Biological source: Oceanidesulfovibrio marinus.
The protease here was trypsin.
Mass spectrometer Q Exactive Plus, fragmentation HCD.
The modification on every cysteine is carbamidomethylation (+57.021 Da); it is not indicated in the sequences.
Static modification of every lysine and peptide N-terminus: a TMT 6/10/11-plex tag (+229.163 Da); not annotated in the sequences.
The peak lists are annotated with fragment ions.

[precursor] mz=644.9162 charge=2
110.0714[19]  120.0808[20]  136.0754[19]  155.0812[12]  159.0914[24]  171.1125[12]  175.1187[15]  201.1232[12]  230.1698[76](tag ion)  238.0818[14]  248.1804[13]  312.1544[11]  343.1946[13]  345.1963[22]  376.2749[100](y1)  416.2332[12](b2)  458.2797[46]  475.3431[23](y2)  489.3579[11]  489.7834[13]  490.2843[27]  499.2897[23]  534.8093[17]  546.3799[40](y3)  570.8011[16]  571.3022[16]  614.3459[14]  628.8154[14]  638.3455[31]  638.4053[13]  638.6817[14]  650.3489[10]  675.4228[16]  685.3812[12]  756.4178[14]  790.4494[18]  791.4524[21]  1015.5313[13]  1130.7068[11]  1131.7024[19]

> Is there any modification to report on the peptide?
None to report.

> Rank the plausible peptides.
GELLTAVK
Estimated probability: 0.98